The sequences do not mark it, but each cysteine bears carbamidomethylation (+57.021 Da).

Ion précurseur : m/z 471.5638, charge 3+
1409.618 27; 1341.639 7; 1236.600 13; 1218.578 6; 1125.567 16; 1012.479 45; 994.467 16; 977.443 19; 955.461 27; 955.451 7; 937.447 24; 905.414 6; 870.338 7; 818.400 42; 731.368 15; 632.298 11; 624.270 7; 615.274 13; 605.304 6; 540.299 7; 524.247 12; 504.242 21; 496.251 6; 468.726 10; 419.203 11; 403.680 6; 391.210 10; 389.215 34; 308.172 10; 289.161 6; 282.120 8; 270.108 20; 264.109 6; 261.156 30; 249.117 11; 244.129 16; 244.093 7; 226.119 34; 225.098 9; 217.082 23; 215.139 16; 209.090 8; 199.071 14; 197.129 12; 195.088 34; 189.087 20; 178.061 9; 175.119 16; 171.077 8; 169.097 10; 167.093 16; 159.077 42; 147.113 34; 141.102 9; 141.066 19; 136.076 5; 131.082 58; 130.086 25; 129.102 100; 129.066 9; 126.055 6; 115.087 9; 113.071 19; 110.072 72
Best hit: ASEIGHSVQDGANK [very strong]
Calculated monoisotopic mass: 1411.6692 Da | Explained intensity: 73%
Interpreted peaks: 110.072 is imm. H; 129.066 is internal GA; 129.102 is y1-H2O; 130.086 is y1-NH3; 131.082 is y2²⁺; 141.066 is b2-H2O; 147.113 is y1; 159.077 is b2; 167.093 is internal GH-CO; 189.087 is internal SE-CO; 195.088 is internal GH; 199.071 is internal SE-H2O; 217.082 is internal SE; 225.098 is internal HS; 244.093 is internal QD; 244.129 is y2-NH3; 261.156 is y2; 264.109 is internal GHS-H2O; 270.108 is b3-H2O; 282.120 is internal GHS; 308.172 is internal IGH; 389.215 is y4; 504.242 is y5; 615.274 is y6-NH3; 632.298 is y6; 731.368 is y7; 818.400 is y8; 937.447 is y9-H2O; 955.461 is y9; 994.467 is y10-H2O; 1012.479 is y10; 1125.567 is y11; 1236.600 is y12-H2O; 1341.639 is y13

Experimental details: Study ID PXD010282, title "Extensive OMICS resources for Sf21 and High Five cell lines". The study's record names Spodoptera frugiperda and Trichoplusia ni. Experimental condition: strain: Sf21; material: cells; extract: tryptic peptides, high pH reversed-phase prefractionated; method: MaxQuant Andromeda peak list, HCD FTMS. The protease here was trypsin. Where isotope peaks gave a fragment's charge, it was converted to its singly charged m/z.